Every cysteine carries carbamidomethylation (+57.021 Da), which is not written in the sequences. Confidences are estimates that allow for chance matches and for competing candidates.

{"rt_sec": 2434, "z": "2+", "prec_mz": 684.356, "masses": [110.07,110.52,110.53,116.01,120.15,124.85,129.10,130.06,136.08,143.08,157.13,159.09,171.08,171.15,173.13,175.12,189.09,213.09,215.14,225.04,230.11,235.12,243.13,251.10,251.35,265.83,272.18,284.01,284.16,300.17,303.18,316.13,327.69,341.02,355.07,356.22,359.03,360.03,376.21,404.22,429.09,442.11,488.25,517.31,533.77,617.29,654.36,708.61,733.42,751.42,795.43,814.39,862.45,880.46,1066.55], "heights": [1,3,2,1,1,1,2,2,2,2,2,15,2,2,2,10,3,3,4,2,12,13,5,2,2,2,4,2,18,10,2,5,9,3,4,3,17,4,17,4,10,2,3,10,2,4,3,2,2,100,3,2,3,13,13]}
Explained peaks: y1 +R at 175.12; y2 +Q at 303.18; y3 +T at 404.22; y4 +I at 517.31; y5 +H at 654.36; y5²⁺ at 327.69; y6 +P at 751.42; y6²⁺ at 376.21; y7 +E at 880.46; y8 +W at 1066.55; y8²⁺ at 533.77; b2 +ST at 189.09; b4 +LW at 488.25; b5 +E at 617.29; y7-H2O at 862.45; b2-H2O at 171.08; b3-H2O at 284.16; internal-TL at 215.14; internal-TQ at 230.11; internal-PH at 235.12; internal-LW-CO at 272.18; internal-LW at 300.17; internal-WE at 316.13; H immonium at 110.07; W immonium at 159.09
Top hit: STLWEPHITQR (99%)
Theoretical neutral mass: 1366.6993 Da | Observed mass: 1366.697 Da | Residues whose order the peaks leave open: S1-T2

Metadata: The analysed material came from Homo sapiens. These are HCD spectra.